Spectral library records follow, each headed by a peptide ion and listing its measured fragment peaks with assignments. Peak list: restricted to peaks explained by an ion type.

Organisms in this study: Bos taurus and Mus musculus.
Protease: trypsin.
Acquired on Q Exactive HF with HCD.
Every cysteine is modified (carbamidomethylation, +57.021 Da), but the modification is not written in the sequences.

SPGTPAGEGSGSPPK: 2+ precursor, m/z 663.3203
129.1021  8% = y1-H2O
147.1126  9% = y1
155.0815  7% = internal PG
157.0973  28% = a2
169.0967  7% = internal PA
185.0917  29% = b2
224.1028  21% = b3-H2O
238.1190  7% = internal PGT-H2O
242.1134  33% = b3
244.1661  19% = y2
256.1290  17% = internal PGT
315.1671  8% = y7++
323.2066  8% = y3-H2O
325.1496  28% = b4-H2O
341.2180  83% = y3
343.1632  32% = b4
428.2457  7% = y4
492.2416  26% = y11++
629.3280  10% = y7
815.3882  29% = y9
886.4326  14% = y10
983.4806  100% = y11
1141.5403  11% = y13
Estimated probability: 99%